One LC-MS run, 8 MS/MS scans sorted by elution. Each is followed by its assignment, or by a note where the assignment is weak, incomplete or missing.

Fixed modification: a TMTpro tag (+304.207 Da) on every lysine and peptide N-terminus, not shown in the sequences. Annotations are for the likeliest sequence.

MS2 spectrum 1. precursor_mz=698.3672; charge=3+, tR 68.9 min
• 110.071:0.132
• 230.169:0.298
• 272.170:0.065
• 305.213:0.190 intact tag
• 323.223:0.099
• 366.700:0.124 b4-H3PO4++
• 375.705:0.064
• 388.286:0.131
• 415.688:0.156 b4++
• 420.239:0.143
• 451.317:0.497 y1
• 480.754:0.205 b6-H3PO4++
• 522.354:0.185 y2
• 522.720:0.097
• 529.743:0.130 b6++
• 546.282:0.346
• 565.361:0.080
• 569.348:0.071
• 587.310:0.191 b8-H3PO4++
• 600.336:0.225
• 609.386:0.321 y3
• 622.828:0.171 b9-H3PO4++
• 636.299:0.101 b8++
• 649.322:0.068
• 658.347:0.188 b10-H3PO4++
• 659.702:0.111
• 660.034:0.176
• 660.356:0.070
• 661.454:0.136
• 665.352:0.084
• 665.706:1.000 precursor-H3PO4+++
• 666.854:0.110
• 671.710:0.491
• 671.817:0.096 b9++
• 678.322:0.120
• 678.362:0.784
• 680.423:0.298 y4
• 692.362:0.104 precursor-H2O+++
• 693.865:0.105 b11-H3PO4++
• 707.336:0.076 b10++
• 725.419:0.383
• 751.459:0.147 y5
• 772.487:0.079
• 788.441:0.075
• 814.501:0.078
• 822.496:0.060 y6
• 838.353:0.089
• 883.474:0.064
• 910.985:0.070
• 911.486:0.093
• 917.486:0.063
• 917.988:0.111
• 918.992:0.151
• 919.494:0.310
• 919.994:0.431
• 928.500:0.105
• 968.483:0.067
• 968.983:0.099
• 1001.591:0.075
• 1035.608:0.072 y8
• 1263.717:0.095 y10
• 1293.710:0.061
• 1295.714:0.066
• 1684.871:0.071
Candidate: S(+79.97)RSDIDVNAAASAK (low) / SRS(+79.97)DIDVNAAASAK (low)
The doubt is over which residue is modified.

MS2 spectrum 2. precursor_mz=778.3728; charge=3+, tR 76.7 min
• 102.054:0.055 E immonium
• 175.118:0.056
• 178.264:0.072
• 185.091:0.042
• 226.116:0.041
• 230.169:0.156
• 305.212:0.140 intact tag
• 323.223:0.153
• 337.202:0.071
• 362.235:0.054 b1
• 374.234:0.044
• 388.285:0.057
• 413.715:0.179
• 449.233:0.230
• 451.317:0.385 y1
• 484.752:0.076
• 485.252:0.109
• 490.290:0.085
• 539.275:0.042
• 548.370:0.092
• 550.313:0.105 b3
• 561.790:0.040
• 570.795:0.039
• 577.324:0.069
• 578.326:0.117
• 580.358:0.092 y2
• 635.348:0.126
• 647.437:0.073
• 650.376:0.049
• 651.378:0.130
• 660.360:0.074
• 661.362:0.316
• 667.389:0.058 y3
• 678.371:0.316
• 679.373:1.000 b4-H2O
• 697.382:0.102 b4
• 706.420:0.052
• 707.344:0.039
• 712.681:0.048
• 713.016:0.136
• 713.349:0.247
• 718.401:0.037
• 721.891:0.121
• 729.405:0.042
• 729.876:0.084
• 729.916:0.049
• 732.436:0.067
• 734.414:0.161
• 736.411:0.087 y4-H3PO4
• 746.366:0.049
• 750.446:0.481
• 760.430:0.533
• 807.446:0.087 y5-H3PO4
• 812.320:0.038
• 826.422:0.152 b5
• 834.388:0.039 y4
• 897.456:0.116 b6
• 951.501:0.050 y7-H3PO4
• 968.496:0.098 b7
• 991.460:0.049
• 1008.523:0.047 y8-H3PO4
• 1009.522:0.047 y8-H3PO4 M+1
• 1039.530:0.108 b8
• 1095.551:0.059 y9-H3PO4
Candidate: GTSFEAAATSGGSAS(+79.97)SEK (fairly high)
Error: -4.9 ppm; Bonds covered: 11 of 17

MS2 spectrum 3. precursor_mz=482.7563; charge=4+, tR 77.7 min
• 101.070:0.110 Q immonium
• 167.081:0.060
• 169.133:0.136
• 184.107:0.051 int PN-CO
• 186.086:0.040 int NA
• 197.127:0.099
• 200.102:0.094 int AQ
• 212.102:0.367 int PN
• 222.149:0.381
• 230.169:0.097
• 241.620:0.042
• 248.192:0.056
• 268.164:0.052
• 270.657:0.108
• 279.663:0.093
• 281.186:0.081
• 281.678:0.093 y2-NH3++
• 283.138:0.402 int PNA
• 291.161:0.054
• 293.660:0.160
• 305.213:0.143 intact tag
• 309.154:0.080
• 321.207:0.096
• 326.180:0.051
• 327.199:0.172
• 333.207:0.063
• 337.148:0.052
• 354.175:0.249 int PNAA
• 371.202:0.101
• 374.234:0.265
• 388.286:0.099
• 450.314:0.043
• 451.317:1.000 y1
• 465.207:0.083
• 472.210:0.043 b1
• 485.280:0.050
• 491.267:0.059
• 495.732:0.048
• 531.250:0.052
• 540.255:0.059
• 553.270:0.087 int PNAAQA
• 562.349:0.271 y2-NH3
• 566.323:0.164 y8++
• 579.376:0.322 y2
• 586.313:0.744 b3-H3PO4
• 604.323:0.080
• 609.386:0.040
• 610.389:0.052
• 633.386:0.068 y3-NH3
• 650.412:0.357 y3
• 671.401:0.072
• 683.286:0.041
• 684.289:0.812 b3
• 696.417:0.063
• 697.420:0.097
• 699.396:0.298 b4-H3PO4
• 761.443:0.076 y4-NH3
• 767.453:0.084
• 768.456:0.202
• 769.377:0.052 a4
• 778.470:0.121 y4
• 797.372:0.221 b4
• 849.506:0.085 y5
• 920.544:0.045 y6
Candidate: S(+79.97)PDLPNAAQAQK (high)
Error: -5.2 ppm; Bonds covered: 9 of 11

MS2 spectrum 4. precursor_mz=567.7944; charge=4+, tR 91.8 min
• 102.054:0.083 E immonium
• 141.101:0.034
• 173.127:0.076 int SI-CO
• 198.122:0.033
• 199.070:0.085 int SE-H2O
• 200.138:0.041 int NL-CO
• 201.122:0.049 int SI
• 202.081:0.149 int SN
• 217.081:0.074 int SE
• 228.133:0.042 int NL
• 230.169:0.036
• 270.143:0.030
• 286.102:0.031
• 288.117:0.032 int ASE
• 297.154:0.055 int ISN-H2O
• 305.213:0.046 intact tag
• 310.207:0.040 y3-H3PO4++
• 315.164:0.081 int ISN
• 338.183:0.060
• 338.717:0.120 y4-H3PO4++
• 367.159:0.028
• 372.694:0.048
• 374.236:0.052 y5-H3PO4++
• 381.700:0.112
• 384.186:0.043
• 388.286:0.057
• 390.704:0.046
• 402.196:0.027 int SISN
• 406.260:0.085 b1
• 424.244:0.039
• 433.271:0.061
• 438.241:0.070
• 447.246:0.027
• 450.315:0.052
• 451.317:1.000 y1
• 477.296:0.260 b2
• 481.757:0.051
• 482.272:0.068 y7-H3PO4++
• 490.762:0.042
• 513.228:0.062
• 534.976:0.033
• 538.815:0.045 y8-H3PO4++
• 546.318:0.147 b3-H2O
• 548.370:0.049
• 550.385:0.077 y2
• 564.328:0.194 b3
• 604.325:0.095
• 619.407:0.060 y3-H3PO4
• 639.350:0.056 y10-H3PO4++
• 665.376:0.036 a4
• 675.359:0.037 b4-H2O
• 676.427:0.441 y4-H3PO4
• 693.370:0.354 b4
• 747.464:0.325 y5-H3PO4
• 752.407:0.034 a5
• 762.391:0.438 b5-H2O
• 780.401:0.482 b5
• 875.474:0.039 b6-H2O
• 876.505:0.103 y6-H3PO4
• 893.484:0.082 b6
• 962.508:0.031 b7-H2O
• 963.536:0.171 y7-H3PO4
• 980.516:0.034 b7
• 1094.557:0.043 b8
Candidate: TASESISNLSEAGS(+79.97)VK (high)
Error: -2.6 ppm; Bonds covered: 10 of 15

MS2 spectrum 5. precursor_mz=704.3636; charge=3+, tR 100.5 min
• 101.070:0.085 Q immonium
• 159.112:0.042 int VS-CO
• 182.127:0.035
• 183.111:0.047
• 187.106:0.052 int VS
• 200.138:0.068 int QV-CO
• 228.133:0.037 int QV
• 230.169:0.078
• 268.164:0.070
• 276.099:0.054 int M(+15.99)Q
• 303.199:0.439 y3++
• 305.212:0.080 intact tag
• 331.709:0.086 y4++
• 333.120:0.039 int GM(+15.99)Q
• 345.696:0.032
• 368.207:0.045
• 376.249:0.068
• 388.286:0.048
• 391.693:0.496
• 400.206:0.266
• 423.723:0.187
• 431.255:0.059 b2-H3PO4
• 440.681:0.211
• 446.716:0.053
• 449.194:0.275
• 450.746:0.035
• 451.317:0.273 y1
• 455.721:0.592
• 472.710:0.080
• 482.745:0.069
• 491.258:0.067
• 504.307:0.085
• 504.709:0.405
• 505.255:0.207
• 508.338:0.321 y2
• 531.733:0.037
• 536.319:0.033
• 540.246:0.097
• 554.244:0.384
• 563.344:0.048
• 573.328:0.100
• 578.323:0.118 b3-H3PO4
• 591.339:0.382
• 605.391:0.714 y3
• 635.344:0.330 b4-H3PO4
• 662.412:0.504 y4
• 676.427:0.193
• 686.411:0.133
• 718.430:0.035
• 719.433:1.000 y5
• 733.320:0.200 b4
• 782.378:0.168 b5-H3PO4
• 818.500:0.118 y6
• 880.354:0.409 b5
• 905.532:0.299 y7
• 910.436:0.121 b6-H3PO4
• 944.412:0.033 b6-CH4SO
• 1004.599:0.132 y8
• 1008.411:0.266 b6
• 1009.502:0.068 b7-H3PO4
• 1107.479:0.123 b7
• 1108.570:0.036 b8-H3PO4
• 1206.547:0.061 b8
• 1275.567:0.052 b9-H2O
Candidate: GS(+79.97)FGM(+15.99)QVVSVGGPGK (fairly high)
Error: -4.2 ppm; Bonds covered: 11 of 14

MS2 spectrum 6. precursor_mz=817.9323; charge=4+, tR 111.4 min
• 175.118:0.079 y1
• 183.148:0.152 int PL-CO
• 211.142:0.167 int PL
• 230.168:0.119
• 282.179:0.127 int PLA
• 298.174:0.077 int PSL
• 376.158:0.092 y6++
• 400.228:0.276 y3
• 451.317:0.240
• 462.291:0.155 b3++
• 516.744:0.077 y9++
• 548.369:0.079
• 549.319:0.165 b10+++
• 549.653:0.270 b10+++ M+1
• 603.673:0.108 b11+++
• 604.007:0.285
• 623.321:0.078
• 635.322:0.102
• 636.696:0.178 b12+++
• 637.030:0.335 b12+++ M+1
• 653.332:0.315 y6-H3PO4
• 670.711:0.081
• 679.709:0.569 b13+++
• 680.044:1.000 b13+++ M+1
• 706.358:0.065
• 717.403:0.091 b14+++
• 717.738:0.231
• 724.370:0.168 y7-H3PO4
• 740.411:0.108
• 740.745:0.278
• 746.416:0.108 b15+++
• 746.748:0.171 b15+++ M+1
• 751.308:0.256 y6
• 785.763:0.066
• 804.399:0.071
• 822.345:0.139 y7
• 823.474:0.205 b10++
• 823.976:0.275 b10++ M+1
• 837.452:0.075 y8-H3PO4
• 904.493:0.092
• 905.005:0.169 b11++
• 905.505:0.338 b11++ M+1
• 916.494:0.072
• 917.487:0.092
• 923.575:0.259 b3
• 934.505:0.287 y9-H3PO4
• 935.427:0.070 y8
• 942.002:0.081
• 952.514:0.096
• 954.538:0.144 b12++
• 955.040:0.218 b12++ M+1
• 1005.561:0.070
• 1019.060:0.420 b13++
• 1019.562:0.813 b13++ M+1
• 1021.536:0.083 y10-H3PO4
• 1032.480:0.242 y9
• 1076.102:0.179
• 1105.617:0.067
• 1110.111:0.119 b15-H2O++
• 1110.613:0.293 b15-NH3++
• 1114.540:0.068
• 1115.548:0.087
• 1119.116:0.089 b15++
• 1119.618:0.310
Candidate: KADGPRPSLDYVELSPLAPSS(+79.97)PQR (fairly high) / KADGPRPSLDYVELSPLAPS(+79.97)SPQR (very low)
The doubt is over which residue is modified.
Error: -4.6 ppm; Bonds covered: 12 of 23

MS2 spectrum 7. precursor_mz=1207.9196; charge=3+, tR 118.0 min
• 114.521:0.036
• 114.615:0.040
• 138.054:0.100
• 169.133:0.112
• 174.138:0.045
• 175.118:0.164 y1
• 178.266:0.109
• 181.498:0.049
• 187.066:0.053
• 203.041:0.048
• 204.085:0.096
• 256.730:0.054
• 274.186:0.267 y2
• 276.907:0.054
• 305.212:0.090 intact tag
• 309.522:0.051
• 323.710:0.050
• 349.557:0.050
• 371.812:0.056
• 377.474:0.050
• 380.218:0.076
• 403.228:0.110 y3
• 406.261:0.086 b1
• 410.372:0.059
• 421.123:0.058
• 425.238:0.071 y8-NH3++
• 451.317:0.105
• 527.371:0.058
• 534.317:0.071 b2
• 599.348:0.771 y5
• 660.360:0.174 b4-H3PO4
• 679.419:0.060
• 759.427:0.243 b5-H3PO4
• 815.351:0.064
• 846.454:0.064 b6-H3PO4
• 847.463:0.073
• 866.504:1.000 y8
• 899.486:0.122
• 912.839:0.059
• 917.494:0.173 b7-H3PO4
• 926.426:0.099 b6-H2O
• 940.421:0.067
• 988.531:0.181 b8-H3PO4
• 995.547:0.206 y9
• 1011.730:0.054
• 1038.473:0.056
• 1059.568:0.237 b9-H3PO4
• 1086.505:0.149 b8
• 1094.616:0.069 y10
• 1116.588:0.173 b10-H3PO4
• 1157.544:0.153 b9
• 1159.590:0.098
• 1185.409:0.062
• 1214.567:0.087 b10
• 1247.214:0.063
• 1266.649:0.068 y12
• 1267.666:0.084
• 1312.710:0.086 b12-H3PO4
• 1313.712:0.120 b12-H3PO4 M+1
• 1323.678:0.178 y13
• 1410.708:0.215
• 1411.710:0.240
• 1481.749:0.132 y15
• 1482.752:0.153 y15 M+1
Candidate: TQGS(+79.97)VSAAAGPVGGGGGAM(+15.99)GGLASGGDVEPGLPVEVR (fairly high)
Error: -2.7 ppm; Bonds covered: 15 of 36

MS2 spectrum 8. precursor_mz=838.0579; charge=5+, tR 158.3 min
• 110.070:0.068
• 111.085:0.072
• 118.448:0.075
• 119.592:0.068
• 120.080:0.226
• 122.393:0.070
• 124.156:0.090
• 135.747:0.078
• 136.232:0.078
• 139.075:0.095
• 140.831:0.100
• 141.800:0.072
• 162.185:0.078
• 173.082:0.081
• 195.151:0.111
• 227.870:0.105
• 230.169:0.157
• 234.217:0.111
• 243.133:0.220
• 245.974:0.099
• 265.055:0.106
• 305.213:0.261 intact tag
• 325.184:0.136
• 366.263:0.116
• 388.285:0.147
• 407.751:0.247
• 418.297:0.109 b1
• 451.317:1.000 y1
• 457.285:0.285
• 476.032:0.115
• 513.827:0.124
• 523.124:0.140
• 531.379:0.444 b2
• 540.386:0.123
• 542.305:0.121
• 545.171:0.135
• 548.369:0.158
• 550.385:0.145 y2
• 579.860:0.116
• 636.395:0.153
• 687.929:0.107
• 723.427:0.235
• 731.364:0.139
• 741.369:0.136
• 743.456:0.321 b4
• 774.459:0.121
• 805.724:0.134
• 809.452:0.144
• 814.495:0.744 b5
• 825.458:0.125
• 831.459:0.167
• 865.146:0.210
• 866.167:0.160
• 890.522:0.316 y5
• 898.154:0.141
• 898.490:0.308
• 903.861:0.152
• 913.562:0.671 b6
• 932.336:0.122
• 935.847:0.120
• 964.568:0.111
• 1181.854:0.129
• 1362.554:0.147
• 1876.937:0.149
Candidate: LLPDAVLEQLTTAS(+79.97)EADIKKS(+79.97)PENVK (very low) / LLPDAVLEQLT(+79.97)TASEADIKKS(+79.97)PENVK (very low) / LLPDAVLEQLTT(+79.97)ASEADIKKS(+79.97)PENVK (very low) / LLPDAVLEQLT(+79.97)TAS(+79.97)EADIKKSPENVK (very low)
The doubt is over which residue is modified.

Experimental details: The sample was digested using trypsin. Peptides were fragmented with HCD.